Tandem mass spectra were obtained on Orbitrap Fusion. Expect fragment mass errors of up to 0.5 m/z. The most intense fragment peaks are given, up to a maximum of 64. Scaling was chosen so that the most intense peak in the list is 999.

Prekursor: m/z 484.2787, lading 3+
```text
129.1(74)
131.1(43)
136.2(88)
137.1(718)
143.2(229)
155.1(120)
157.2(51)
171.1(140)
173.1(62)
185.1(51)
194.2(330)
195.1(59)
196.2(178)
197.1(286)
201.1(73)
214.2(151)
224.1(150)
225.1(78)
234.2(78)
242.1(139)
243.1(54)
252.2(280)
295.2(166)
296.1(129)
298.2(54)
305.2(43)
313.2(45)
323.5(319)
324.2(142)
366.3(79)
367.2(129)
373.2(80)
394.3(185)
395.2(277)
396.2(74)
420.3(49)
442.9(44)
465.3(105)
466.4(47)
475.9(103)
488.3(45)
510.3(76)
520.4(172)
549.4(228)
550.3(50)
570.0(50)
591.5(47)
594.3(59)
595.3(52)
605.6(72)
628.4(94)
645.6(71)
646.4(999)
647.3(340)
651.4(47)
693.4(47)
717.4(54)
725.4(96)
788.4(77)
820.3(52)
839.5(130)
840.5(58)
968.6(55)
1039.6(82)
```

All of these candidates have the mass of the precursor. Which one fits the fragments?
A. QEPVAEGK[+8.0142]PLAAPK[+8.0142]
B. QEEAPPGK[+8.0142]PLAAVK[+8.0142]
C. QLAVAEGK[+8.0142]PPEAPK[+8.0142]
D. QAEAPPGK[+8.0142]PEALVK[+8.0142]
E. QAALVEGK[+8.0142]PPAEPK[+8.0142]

C fits best.

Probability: 0.99
Peak assignments:
* 646.4 = y6
* 137.1 = y1-H2O
* 647.3 = y6 isotope
* 323.5 = y9^3 or y6^2
* 252.2 = y2
* 395.2 = b4-NH3
* 549.4 = y5
* 394.3 = b4-H2O or b8-H2O^2
* 520.4 = y10^2
* 295.2 = b3-H2O
* 214.2 = a2
* 224.1 = b2-H2O
* 242.1 = b2
* 839.5 = y8
* 155.1 = y1
* 465.3 = b5-H2O
* 475.9 = y9-H2O^2
* 628.4 = y6-H2O
* 1039.6 = y10
* 234.2 = y2-H2O
* 396.2 = b4-NH3 isotope
* 605.6 = y12^2
* 594.3 = b6-H2O
* 840.5 = y8 isotope
* 968.6 = y9
* 570.0 = y11^2
* 550.3 = y5 isotope
* 420.3 = y8^2
* 651.4 = b7-H2O
* 313.2 = b3